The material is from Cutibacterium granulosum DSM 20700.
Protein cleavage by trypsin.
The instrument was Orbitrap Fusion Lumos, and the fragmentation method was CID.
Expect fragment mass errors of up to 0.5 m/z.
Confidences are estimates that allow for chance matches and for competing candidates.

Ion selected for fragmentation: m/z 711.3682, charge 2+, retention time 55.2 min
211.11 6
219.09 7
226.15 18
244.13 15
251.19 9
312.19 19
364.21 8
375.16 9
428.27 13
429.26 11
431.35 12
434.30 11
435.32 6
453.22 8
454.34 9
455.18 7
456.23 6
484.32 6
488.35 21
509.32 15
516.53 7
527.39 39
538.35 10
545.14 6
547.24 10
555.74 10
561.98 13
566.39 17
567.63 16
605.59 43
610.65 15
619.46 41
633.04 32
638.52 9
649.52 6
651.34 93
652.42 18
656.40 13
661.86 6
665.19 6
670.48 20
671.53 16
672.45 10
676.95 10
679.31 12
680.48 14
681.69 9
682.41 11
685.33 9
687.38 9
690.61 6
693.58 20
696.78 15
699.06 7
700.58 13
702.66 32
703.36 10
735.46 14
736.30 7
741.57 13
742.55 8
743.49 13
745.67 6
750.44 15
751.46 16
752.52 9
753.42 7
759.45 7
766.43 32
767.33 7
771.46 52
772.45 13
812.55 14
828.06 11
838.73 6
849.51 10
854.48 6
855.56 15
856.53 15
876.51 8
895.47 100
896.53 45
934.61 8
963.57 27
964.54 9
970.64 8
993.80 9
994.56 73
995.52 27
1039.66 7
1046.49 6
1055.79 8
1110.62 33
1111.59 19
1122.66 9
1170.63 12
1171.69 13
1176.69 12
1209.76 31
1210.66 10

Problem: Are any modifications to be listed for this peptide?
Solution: No, none to report.

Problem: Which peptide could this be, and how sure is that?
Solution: ALDKVEDYLAER
Reliability: 99%

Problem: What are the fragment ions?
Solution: y_3 at 375.16, b_4 at 428.27, y_4 at 488.35, b_5-H2O at 509.32, b_5 at 527.39, y_9(2+) at 561.98, y_10(2+) at 619.46, y_5 at 651.34, y_5 13C at 652.42, b_6 at 656.40, parent-H2O(2+) at 702.66, a_7 at 743.49, y_6 at 766.43, y_6 13C at 767.33, b_7 at 771.46, b_7 13C at 772.45, y_7 at 895.47, y_7 13C at 896.53, b_8 at 934.61, y_8 at 994.56, y_8 13C at 995.52, y_9 at 1122.66

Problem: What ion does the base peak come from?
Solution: m/z 895.47 is due to y_7, that is, the last 7 residues (EDYLAER), charge 1+.

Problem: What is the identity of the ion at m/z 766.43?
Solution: For m/z 766.43, the assignment is y_6: the last 6 residues (DYLAER), charge 1+.

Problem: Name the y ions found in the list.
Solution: y3, y4, y5, y6, y7, y8, y9 and y10.